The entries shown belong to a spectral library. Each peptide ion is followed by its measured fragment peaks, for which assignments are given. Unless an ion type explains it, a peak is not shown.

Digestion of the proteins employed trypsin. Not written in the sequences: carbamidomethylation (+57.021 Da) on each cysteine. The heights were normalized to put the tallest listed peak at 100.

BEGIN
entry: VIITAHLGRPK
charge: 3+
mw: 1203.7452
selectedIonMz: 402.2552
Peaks
* 110.072: I = 36 imm. H
* 129.102: I = 28 y1-H2O+
* 185.164: I = 100 a2+
* 213.160: I = 18 b2+
* 251.151: I = 18 int(HL)
* 310.150: I = 21 int(TAH)
* 354.218: I = 33 y6++
* 389.737: I = 24 y7++
* 440.260: I = 43 y8++
* 457.287: I = 28 y4+
* 496.803: I = 42 y9++
* 553.348: I = 16 y10++
* 570.372: I = 44 y5+
* 707.433: I = 29 y6+
* 778.467: I = 26 y7+
* 879.511: I = 19 y8+
END
P(correct): 99%

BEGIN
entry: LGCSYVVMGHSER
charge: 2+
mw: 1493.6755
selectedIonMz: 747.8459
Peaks
* 133.043: I = 39 imm. C(cam)
* 585.272: I = 63 y5+
* 716.314: I = 89 y6+
* 815.384: I = 100 y7+
* 914.449: I = 96 y8+
* 1077.508: I = 77 y9+
* 1164.541: I = 48 y10+
END
P(correct): 99%

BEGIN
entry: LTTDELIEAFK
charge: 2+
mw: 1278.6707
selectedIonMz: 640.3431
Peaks
* 120.081: I = 25 imm. F
* 129.102: I = 28 y1-H2O+
* 130.086: I = 14 y1-NH3+
* 147.112: I = 30 y1+
* 187.144: I = 76 a2+
* 197.128: I = 32 b2-H2O+
* 215.138: I = 49 b2+
* 217.081: I = 21 int(TD)
* 294.181: I = 36 y2+
* 346.124: I = 23 int(TDE)
* 358.161: I = 14 int(DEL)
* 365.217: I = 32 y3+
* 459.208: I = 22 int(TDEL)
* 494.259: I = 54 y4+
* 607.342: I = 48 y5+
* 720.427: I = 41 y6+
* 849.466: I = 48 y7+
* 964.493: I = 50 y8+
* 1065.543: I = 100 y9+
* 1166.594: I = 35 y10+
END
P(correct): 99%